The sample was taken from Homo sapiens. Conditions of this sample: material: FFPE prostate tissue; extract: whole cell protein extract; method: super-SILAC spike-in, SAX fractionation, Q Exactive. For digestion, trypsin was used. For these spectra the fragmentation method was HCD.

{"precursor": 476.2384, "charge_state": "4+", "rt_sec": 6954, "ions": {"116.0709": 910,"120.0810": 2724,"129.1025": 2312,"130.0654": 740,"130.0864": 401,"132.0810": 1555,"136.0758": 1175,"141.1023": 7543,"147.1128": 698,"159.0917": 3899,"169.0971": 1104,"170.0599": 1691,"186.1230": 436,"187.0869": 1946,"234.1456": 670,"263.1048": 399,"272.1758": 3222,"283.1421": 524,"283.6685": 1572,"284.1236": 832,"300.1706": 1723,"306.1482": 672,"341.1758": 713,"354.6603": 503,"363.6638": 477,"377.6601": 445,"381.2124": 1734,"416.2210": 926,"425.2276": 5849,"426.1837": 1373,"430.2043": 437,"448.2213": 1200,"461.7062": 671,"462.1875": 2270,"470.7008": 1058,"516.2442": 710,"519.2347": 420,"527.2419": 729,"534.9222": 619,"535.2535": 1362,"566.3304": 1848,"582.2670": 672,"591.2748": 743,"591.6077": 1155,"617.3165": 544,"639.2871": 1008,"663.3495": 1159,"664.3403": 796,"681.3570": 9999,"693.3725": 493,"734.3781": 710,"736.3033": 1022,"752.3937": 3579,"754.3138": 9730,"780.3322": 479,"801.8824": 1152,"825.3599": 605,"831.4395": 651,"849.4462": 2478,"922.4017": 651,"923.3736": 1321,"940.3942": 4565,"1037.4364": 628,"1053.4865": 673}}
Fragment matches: Imm-F at 120.0810 | y_1-H2O at 129.1025 | y_1-NH3 at 130.0864 | Imm-Y at 136.0758 | int. PA-CO at 141.1023 | y_1 at 147.1128 | Imm-W at 159.0917 | int. PA at 169.0971 | int. GK at 186.1230 | y_2 at 234.1456 | int. FD at 263.1048 | a_2 at 272.1758 | y_5++ at 283.6685 | int. DPA at 284.1236 | b_2 at 300.1706 | b_5-NH3++ at 306.1482 | y_3 at 381.2124 | y_8-H2O++ at 416.2210 | y_8++ at 425.2276 | int. N(deam)GKF at 448.2213 | b_8++ at 527.2419 | y_14+++ at 534.9222 | y_5 at 566.3304 | int. DRYF at 582.2670 | y_6-H2O at 663.3495 | y_6 at 681.3570 | y_7-H2O at 734.3781 | y_7 at 752.3937 | y_14++ at 801.8824 | y_8-H2O at 831.4395 | y_8 at 849.4462 | b_8 at 1053.4865
Best hit: LWGDRYFDPAN(deam)GKFSK
Conf.: 0.98
Competing matches: none found
PTMs: deamidation on N11; Calculated monoisotopic mass: 1900.9108 Da; Explained intensity: 60%; Bond coverage: 8 of 15; Protein: Elongation factor 2 (EEF2, P13639); Position in protein: 260-275; Protein's organism: Homo sapiens; Precursor neutral mass: 1900.924 Da